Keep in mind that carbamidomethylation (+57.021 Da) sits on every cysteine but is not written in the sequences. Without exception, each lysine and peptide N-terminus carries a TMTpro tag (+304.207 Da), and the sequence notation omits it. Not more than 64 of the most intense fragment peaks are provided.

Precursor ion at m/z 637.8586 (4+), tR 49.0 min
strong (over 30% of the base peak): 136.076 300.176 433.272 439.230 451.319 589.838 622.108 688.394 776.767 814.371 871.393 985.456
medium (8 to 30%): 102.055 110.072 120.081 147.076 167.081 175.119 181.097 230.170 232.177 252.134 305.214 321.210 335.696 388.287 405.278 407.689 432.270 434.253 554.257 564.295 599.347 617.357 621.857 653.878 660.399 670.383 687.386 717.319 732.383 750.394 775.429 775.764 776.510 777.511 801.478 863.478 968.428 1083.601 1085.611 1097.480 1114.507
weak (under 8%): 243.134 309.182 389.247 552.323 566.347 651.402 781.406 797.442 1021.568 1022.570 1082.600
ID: ELKM[Oxidation]EDERIEAEK, fairly high
Molecular formula: C91[13C]21H189N21[15N]6O36S; Intensity explained: 17%; Bond coverage: 5 of 12; Precursor neutral mass: 2547.405 Da; Order not fixed by the main ion series: L2-D6, R8-E10, A11-E12
Annotated peaks: immonium E 102.055, tag ion 305.214, b1 434.253, y1 451.319, y7 2+ 589.838, precursor-CH4SO 4+ 621.857, precursor-CH4SO 4+ isotope 622.108, y3 651.402, b7 2+ 750.394

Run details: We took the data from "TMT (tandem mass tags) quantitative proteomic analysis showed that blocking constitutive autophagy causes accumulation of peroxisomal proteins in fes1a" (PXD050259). The sample derives from Arabidopsis thaliana. Conditions of this sample: material: seedlings; medium: MS solid medium. Proteolysis: trypsin. Which instrument and fragmentation? Q Exactive HF and HCD.